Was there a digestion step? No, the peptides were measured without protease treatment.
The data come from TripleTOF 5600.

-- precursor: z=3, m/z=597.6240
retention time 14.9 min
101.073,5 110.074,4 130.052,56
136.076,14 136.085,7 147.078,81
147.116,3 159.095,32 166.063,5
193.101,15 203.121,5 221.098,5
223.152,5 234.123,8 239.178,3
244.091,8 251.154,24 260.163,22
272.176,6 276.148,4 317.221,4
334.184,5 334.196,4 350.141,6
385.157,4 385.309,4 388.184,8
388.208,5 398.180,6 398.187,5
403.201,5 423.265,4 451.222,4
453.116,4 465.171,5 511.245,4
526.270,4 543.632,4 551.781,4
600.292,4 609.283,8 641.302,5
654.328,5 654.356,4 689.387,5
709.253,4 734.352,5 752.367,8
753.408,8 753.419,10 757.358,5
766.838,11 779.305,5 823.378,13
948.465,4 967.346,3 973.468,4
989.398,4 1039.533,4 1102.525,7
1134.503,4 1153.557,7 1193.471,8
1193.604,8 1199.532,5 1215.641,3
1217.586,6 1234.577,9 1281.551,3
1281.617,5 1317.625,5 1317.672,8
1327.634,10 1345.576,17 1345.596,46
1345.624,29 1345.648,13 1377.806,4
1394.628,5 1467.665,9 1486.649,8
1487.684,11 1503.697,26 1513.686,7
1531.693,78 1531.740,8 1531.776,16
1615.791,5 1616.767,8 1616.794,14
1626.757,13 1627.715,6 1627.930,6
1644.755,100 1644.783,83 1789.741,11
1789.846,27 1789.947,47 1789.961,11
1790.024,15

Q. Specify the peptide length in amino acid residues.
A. The peptide has 14 residues.

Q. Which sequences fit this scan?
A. IHM(ox)KQVGYEDQWLQ 0.99

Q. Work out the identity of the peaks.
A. 147.078 is y1; 260.163 is y2; 251.154 is b2; 398.187 is b3; 654.328 is b5; 753.408 is b6; 1102.525 is b9; 551.781 is b9²⁺; 1217.586 is b10; 609.283 is b10²⁺; 1345.624 is b11; 1531.693 is b12; 1644.783 is b13; 130.052 is y1-NH3; 1199.532 is b10-H2O; 1281.617 is b11-CH4SO; 1327.634 is b11-H2O; 1513.686 is b12-H2O; 757.358 is b12-H2O²⁺; 1626.757 is b13-H2O; 223.152 is a2; 1317.625 is a11; 1616.794 is a13; 110.074 is imm(H); 136.076 is imm(Y)

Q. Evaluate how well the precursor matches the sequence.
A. The theoretical value, m/z 597.6225, yields a relative error of +2.5 ppm.

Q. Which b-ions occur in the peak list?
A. b2, b3, b5, b6, b9, b10, b11, b12 and b13.

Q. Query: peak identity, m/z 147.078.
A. That's y1 at m/z 147.078, in other words the last residue (Q), charge 1+.